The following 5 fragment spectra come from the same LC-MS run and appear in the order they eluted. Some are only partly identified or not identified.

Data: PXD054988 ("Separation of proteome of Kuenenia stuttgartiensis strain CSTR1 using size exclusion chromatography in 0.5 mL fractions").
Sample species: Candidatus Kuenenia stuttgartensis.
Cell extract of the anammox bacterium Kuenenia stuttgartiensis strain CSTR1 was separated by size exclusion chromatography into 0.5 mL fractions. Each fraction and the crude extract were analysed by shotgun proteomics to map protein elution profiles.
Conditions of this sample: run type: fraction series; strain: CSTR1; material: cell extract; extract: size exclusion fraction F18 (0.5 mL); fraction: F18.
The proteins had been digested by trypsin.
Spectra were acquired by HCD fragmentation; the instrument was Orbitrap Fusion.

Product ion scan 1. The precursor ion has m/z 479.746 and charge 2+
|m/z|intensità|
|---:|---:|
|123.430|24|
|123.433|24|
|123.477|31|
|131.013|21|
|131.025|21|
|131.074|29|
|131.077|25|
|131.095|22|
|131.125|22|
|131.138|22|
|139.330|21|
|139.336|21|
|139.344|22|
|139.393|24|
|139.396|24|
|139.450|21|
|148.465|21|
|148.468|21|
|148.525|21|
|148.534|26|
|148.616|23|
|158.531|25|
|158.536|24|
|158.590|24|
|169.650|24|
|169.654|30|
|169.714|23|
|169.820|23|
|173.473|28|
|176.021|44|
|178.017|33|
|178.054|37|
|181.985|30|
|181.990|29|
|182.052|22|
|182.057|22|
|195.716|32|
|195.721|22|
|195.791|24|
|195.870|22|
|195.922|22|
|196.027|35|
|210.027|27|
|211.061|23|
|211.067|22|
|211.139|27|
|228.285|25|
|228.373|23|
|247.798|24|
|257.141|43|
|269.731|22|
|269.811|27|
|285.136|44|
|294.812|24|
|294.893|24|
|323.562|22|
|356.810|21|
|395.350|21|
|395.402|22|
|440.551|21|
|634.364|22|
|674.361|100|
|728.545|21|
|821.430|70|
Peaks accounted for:
| m/z | ion |
|---|---|
| 674.36 | y(7)+ |
| 821.43 | y(8)+ |
| 285.14 | b(2)+ |
| 257.14 | a(2)+ |
Potential peptides:
- HFTANAAAR	0.40

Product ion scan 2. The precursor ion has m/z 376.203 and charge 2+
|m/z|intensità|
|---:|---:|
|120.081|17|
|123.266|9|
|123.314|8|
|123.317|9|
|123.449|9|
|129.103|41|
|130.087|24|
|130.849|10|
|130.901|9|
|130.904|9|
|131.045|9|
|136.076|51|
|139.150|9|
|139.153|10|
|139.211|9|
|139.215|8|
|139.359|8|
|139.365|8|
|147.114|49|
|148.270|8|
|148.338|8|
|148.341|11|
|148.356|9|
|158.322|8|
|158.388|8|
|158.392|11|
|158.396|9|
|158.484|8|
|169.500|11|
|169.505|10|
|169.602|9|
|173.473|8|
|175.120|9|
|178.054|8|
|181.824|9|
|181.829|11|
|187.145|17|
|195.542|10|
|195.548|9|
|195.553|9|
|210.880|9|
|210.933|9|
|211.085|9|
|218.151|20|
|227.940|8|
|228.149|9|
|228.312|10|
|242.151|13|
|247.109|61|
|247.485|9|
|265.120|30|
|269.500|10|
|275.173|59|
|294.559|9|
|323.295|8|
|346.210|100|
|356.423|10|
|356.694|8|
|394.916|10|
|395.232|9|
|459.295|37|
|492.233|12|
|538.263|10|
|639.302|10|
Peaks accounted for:
| m/z | ion |
|---|---|
| 147.11 | y(1)+ |
| 218.15 | y(2)+ |
| 275.17 | y(3)+ |
| 346.21 | y(4)+ |
| 459.30 | y(5)+ |
| 129.10 | y(1)-H2O+ |
| 130.09 | y(1)-NH3+ |
| 265.12 | a(2)+ |
| 242.15 | internal LAG |
| 136.08 | Imm-Y |
Potential peptides:
- EYLAGAK	0.90
Monoisotopic mass: 750.3912 Da
Bond coverage: 5 of 6
Protein match: Thymidylate kinase (tmk, Q1PY20)
Position in protein: 170-176

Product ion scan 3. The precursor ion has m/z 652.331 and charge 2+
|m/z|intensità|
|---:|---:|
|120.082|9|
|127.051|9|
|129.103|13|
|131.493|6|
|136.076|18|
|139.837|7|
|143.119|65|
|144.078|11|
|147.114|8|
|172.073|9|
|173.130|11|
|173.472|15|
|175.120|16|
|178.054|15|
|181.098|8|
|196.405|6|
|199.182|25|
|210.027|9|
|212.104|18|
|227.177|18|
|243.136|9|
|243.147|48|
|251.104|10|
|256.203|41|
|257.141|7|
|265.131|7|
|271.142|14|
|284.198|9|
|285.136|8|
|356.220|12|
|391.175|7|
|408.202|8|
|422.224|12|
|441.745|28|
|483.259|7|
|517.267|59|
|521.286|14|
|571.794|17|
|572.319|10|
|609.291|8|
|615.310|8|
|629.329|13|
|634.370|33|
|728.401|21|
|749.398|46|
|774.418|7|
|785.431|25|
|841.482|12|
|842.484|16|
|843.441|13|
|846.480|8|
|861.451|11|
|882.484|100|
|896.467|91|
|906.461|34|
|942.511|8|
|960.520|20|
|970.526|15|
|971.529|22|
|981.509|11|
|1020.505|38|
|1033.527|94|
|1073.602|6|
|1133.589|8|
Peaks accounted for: no assignments
Potential peptides: unidentified

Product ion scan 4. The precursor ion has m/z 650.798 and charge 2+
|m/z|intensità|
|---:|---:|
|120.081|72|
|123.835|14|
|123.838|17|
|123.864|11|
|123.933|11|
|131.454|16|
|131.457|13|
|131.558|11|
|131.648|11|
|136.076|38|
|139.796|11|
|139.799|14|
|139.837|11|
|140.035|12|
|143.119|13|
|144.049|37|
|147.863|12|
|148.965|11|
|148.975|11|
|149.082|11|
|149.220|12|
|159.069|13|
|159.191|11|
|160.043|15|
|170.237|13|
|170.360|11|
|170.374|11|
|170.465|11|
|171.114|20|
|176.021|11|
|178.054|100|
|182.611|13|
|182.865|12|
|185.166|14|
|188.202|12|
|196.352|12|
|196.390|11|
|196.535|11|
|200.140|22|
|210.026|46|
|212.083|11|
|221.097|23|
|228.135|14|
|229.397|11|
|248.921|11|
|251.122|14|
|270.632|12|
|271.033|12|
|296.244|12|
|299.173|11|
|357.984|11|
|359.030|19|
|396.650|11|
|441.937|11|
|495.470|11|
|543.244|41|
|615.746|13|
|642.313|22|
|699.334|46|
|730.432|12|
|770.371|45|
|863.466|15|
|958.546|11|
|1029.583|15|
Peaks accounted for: no assignments
Potential peptides: unassigned

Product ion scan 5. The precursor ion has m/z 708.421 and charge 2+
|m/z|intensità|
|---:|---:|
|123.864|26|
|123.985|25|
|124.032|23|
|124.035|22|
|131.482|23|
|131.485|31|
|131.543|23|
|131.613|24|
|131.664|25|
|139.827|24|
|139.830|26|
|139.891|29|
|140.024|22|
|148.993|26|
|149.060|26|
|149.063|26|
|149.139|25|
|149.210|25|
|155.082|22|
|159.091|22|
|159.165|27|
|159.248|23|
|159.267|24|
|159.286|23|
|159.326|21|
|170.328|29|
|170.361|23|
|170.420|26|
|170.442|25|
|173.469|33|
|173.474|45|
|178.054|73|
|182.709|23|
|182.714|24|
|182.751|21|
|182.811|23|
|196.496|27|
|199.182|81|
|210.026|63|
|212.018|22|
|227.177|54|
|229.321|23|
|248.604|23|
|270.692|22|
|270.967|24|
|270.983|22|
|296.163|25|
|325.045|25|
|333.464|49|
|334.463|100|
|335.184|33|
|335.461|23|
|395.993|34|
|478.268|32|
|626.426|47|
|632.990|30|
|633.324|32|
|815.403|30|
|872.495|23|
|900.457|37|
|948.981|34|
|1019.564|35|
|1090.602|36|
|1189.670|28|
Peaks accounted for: no assignments
Potential peptides: no reliable match